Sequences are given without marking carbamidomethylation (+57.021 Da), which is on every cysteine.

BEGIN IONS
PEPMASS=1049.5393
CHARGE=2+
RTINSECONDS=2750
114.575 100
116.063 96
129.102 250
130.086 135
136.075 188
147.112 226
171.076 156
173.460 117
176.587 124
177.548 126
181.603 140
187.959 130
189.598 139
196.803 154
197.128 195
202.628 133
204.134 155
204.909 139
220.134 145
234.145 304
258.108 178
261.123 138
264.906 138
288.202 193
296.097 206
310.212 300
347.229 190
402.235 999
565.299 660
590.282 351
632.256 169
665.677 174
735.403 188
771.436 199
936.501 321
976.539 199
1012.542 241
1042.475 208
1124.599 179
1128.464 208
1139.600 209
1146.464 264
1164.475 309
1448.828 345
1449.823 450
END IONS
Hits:
1. SASTSSEPVLYIQGIYPTGK	highly likely
Modified residues: none
Molecular formula: C94H148N22O32
Calculated monoisotopic mass: 2097.0630 Da
Mass error: +0.5 ppm
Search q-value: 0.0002
Residues whose order the peaks leave open: S1-E7, P8-L10, I12-Q13, G14-I15, P17-T18
Ions assigned: y1-H2O 129.102 | y1-NH3 130.086 | immonium Y 136.075 | y1 147.112 | y2 204.134 | int(PVL) 310.212 | y4 402.235 | y5 565.299 | b7-H2O 632.256 | y7 735.403 | y9 976.539 | y10 1139.600 | y13 1448.828 | y13 iso1 1449.823

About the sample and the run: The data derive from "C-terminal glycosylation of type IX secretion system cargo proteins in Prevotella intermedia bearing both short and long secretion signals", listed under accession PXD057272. The biological source of the sample is Prevotella intermedia ATCC 25611 = DSM 20706. Experimental condition: strain: ATCC 25611; medium: brain-heart infusion and tryptic soy broth with hemin, vitamin K and cysteine; time: 24 h growth. Digestion enzyme: trypsin. Tandem mass spectra were obtained on Orbitrap Fusion Lumos.